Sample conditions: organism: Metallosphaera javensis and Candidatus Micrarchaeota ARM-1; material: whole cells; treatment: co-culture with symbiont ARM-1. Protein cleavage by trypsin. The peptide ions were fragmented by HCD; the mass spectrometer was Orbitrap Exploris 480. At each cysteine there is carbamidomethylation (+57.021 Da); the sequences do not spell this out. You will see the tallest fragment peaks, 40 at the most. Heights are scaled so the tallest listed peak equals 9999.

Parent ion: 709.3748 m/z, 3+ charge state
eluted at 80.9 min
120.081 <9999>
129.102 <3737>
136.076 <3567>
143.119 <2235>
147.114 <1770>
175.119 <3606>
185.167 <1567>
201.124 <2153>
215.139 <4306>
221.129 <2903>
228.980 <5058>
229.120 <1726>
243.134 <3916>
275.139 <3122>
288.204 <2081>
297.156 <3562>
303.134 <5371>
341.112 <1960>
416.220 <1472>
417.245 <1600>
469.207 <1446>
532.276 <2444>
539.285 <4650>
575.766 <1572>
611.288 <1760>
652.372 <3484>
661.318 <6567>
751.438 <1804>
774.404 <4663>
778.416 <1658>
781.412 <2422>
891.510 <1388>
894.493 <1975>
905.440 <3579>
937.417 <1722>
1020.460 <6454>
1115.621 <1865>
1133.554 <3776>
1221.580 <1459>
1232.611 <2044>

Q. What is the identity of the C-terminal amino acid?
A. Arginine [R].

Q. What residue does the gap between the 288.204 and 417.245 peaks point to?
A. It works out to 129.041, which fits glutamate (E) (residue mass 129.043).

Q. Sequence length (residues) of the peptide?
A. 18 residues in total.

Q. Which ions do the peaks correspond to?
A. y5 at 661.318; y8 at 1020.460; y6 at 774.404; b5 at 539.285; a2 at 215.139; b2 at 243.134; y9 at 1133.554; y1 at 175.119; y7 at 905.440; int(PAQ) at 297.156; b6 at 652.372; y4 at 532.276; b7 at 781.412; int(LD-CO) at 201.124; y2 at 288.204; y10 at 1232.611; b8 at 894.493; int(LD) at 229.120; y3 at 417.245

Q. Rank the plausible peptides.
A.
1) IEPAQLEIVLDMLEDELR (99%)

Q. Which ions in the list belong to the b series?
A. b2, b5, b6, b7 and b8.

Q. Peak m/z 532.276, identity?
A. Peak at m/z 532.276, assigned y4: the last 4 residues (DELR), charge 1+.